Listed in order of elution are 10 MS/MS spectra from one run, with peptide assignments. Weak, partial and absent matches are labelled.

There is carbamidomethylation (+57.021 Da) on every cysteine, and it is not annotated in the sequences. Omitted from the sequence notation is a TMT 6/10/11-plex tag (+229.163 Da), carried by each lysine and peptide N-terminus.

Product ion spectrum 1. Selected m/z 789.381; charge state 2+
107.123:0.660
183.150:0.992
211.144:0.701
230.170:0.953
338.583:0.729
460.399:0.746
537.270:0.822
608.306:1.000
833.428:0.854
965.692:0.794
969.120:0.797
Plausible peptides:
* FCAPAGQCPIID (tentative, 55%)
* other (tentative, 45%)
Observed mass: 1576.747 Da
Peaks accounted for:
m/z 537.270: b2+
m/z 608.306: b3+
m/z 833.428: b6+
m/z 230.170: whole tag

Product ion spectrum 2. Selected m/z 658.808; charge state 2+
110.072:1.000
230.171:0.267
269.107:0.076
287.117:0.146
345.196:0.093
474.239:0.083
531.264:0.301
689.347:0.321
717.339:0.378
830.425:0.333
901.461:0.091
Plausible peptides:
* DEGWLAEHM (confident, 99%)
Backbone bonds with an ion: 7 of 8 | Observed mass: 1315.601 Da | Cleavage: one end was not made by the enzyme
Peaks accounted for:
m/z 287.117: y2+
m/z 345.196: b1+
m/z 474.239: b2+
m/z 531.264: b3+
m/z 717.339: b4+
m/z 830.425: b5+
m/z 901.461: b6+
m/z 269.107: y2-H2O+
m/z 689.347: a4+
m/z 110.072: imm(H)
m/z 230.171: whole tag

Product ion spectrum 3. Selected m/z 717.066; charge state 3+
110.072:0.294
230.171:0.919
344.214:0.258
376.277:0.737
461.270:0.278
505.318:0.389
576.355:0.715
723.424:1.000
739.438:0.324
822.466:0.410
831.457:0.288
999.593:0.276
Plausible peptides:
* NPQGITVASDTIFAEK (fairly confident, 90%)
Backbone bonds with an ion: 5 of 15 | Observed mass: 2148.176 Da | Cleavage: one end was not made by the enzyme
Peaks accounted for:
m/z 376.277: y1+
m/z 505.318: y2+
m/z 576.355: y3+
m/z 723.424: y4+
m/z 344.214: b1+
m/z 822.466: b6-H2O+
m/z 230.171: whole tag

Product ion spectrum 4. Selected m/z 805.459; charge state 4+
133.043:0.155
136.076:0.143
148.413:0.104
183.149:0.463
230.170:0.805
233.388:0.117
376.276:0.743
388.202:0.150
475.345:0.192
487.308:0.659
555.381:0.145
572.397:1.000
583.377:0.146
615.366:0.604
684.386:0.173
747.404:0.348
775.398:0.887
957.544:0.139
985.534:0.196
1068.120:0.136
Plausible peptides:
* SGIQCPIVPQKPYNYVTELPVK with an M+1 precursor (fairly confident, 85%)
* SGIQCPIVPQKPYN(deam)YVTELPVK (doubtful, 5%)
Backbone bonds with an ion: 7 of 21 | Observed mass: 3217.807 Da (M+1 peak)
Peaks accounted for, assuming the first:
m/z 376.276: y1+
m/z 475.345: y2+
m/z 572.397: y3+
m/z 487.308: b3+
m/z 615.366: b4+
m/z 775.398: b5+
m/z 985.534: b7+
m/z 747.404: a5+
m/z 957.544: a7+
m/z 583.377: internal PQK
m/z 133.043: imm(C(cam))
m/z 136.076: imm(Y)
m/z 230.170: whole tag

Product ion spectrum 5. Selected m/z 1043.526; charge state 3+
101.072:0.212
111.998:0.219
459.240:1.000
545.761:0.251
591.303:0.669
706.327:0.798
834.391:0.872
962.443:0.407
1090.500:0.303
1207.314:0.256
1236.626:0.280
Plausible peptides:
* TMEDQQQLLVTMPFPVEEEHILDR with an M+1 precursor (fairly confident, 90%)
Backbone bonds with an ion: 6 of 23 | Observed mass: 3127.556 Da (M+1 peak)
Peaks accounted for:
m/z 1236.626: y10+
m/z 591.303: b3+
m/z 706.327: b4+
m/z 834.391: b5+
m/z 962.443: b6+
m/z 1090.500: b7+
m/z 101.072: imm(Q)

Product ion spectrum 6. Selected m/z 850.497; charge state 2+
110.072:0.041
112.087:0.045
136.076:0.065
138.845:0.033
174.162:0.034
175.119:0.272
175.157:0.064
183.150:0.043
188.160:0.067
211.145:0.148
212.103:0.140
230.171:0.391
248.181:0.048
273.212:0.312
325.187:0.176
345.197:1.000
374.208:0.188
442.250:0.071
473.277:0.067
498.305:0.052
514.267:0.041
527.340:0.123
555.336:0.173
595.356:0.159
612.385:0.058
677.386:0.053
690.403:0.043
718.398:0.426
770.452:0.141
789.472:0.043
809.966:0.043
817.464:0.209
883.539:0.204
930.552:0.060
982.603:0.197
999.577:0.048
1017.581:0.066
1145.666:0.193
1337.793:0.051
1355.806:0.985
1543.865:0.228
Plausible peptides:
* DPLYVLSAPNLLR (confident, 99%)
Backbone bonds with an ion: 9 of 12 | Observed mass: 1698.979 Da | Cleavage: one end was not made by the enzyme
Peaks accounted for:
m/z 175.119: y1+
m/z 612.385: y5+
m/z 770.452: y7+
m/z 883.539: y8+
m/z 982.603: y9+
m/z 1145.666: y10+
m/z 1355.806: y12+
m/z 345.197: b1+
m/z 442.250: b2+
m/z 555.336: b3+
m/z 718.398: b4+
m/z 817.464: b5+
m/z 930.552: b6+
m/z 1017.581: b7+
m/z 498.305: y4-NH3+
m/z 595.356: y5-NH3+
m/z 1337.793: y12-H2O+
m/z 999.577: b7-H2O+
m/z 527.340: a3+
m/z 690.403: a4+
m/z 789.472: a5+
m/z 183.150: internal PL-CO
m/z 211.145: internal PL
m/z 212.103: internal PN
m/z 325.187: internal PNL
m/z 374.208: internal PLY
m/z 473.277: internal PLYV
m/z 112.087: imm(R-NH3)
m/z 136.076: imm(Y)
m/z 230.171: whole tag

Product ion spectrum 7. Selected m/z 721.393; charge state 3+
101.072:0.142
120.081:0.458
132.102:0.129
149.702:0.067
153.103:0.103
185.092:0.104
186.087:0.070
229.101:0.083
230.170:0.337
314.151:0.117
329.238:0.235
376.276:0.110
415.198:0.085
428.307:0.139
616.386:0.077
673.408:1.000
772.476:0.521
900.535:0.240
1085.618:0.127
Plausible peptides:
* VVSTGVQQGIPMPSFTTAL (fairly confident, 90%)
Backbone bonds with an ion: 8 of 18 | Observed mass: 2161.157 Da | Cleavage: one end was not made by the enzyme
Peaks accounted for:
m/z 132.102: y1+
m/z 329.238: b1+
m/z 428.307: b2+
m/z 616.386: b4+
m/z 673.408: b5+
m/z 772.476: b6+
m/z 900.535: b7+
m/z 1085.618: b9+
m/z 185.092: internal PS
m/z 186.087: internal QG
m/z 229.101: internal PM
m/z 101.072: imm(Q)
m/z 120.081: imm(F)
m/z 230.170: whole tag

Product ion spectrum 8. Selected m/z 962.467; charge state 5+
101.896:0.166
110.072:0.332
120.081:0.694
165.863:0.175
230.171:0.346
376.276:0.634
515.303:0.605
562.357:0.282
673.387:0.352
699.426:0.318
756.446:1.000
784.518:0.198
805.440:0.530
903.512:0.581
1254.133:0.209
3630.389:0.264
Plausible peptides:
* GLDLAGFLGDMESAPDHSIFVLHACAHNPTGTDPTQDQWK with an M+1 precursor (tentative, 50%)
* GLDLAGFLGDMESAPDHSIFVLHACAHN(deam)PTGTDPTQDQWK (doubtful, 5%)
* other (tentative, 45%)
Observed mass: 4807.299 Da (M+1 peak)
Peaks accounted for, assuming the first:
m/z 376.276: y1+
m/z 562.357: y2+
m/z 805.440: y4+
m/z 515.303: b3+
m/z 699.426: b5+
m/z 756.446: b6+
m/z 903.512: b7+
m/z 673.387: y3-NH3+
m/z 110.072: imm(H)
m/z 120.081: imm(F)
m/z 230.171: whole tag

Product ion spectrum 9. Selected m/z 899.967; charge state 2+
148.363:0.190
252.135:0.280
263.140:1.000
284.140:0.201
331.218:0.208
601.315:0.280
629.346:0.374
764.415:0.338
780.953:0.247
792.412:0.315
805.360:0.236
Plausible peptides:
* TPSNYPPGPWPLPF (fairly confident, 90%)
Backbone bonds with an ion: 4 of 13 | Observed mass: 1797.919 Da | Cleavage: one end was not made by the enzyme
Peaks accounted for:
m/z 263.140: y2+
m/z 331.218: b1+
m/z 629.346: b4+
m/z 792.412: b5+
m/z 764.415: a5+
m/z 252.135: internal PPG
m/z 284.140: internal PW

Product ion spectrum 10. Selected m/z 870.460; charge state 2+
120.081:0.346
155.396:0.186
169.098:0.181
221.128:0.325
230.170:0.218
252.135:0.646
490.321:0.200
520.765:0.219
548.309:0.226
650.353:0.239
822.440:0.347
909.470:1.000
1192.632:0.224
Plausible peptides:
* LFCTASPVSPATFL (fairly confident, 90%)
Backbone bonds with an ion: 5 of 13 | Observed mass: 1738.905 Da | Cleavage: one end was not made by the enzyme
Peaks accounted for:
m/z 548.309: y5+
m/z 490.321: b2+
m/z 650.353: b3+
m/z 822.440: b5+
m/z 909.470: b6+
m/z 1192.632: b9+
m/z 169.098: internal PA
m/z 120.081: imm(F)
m/z 230.170: whole tag

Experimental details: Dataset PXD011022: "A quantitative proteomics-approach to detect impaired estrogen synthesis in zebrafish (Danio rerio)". The sample derives from Danio rerio. Experimental condition: material: liver; time: 21 days exposure. Peptides were generated by digestion with trypsin. Acquisition instrument: Q Exactive.